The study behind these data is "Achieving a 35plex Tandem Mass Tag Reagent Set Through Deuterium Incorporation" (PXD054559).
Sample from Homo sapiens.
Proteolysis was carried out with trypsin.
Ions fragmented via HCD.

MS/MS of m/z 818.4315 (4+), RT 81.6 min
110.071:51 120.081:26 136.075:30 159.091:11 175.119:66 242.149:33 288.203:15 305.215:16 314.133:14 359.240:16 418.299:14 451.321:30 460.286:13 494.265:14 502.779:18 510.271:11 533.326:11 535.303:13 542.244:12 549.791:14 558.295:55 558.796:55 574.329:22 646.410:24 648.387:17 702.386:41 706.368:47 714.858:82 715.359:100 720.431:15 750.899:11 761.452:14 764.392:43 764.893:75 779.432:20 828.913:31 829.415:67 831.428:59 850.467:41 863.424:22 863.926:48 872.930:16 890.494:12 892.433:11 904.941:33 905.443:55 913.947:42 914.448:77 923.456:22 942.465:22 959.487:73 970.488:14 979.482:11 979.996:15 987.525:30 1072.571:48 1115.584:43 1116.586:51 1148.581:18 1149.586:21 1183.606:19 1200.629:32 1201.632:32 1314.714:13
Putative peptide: [+304.2071]-ETIMAHQPTDVESTLLQLQEQNTAIR, probability 0.99
Elemental formula: C133[13C]7H233N37[15N]2O48S | Mass error: +2.5 ppm | Matched intensity: 69% | Backbone bonds with an ion: 19 of 25 | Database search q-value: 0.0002 | Taxon: Homo sapiens | Precursor neutral mass: 3269.697 Da
Peak annotations:
- H immonium, 110.071
- y_1, 175.119
- LQ internal, 242.149
- y_2, 288.203
- whole tag, 305.215
- PTD internal, 314.133
- y_3, 359.240
- y_4, 460.286
- b_6²⁺, 494.265
- b_2, 535.303
- PTDVE internal, 542.244
- b_7²⁺, 558.295
- b_7²⁺ 13C, 558.796
- y_5, 574.329
- b_3, 648.387
- y_6, 702.386
- b_10²⁺, 714.858
- b_10²⁺ 13C, 715.359
- b_11²⁺, 764.392
- b_11²⁺ 13C, 764.893
- b_4, 779.432
- b_12²⁺, 828.913
- y_7, 831.428
- b_5, 850.467
- b_13-H2O²⁺, 863.424
- b_14-H2O²⁺, 913.947
- b_14-NH3²⁺, 914.448
- y_8-NH3, 942.465
- y_8, 959.487
- b_15-H2O²⁺, 970.488
- b_6, 987.525
- y_9, 1072.571
- b_7, 1115.584
- b_7 13C, 1116.586
- y_10-NH3, 1183.606
- y_10, 1200.629
- y_10 13C, 1201.632